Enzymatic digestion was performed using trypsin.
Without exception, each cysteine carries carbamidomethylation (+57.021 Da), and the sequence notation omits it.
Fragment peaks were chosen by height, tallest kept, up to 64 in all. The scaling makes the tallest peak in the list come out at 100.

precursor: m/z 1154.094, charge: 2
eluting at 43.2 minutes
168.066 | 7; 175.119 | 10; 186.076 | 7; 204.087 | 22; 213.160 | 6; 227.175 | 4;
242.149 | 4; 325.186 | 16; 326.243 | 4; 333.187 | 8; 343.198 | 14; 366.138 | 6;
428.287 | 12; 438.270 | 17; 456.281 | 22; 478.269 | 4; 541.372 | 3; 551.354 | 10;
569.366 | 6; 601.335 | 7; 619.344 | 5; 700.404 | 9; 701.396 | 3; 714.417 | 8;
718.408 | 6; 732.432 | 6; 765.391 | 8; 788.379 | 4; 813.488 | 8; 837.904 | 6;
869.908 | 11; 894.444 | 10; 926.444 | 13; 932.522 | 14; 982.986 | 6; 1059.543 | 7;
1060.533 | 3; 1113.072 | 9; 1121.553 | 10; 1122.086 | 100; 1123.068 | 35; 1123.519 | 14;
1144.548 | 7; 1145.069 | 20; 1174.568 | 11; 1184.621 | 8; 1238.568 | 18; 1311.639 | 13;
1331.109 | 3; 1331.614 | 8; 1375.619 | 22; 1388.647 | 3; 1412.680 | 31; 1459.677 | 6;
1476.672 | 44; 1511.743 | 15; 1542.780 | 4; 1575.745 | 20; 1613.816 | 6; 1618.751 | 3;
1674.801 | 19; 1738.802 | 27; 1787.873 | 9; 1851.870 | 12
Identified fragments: y1+ +R at 175.119 | y3+ +GT at 333.187 | y7+ at 765.391 | y8+ +E at 894.444 | y11+ +DQT at 1238.568 | y12+ +H at 1375.619 | y13+ +T at 1476.672 | y14+ +V at 1575.745 | y14++ at 788.379 | y15+ +Y at 1738.802 | y15++ at 869.908 | y16+ +I at 1851.870 | y16++ at 926.444 | y17++ +I at 982.986 | b3+ +LGA at 242.149 | b4+ +T at 343.198 | b5+ +I at 456.281 | b6+ +I at 569.366 | b7+ +Y at 732.432 | b11+ at 1184.621 | b14+ +QTE at 1542.780 | b15+ +A at 1613.816 | y7-CH4SO+ at 701.396 | y10-CH4SO+ at 1059.543 | y11-CH4SO+ at 1174.568 | y13-CH4SO+ at 1412.680 | y14-CH4SO+ at 1511.743 | y15-CH4SO+ at 1674.801 | y15-CH4SO++ at 837.904 | y19-NH3++ at 1060.533 | b4-H2O+ at 325.186 | b5-H2O+ at 438.270 | b6-H2O+ at 551.354 | b7-H2O+ at 714.417 | b8-H2O+ at 813.488 | a5+ at 428.287 | a6+ at 541.372 | p-CH4SO++ at 1122.086 | p-H2O++ at 1145.069 | internal II at 227.175
Top hit: LGATIIYVTHDQTEAM[+15.9949]TLGTR - 90%
Mods: oxidation on M16
Theoretical neutral mass: 2306.1576 Da
Cleavages seen: 14 of 20
Residues the ladder does not order: L1-A3, Q12-T13, M16-L18, G19-T20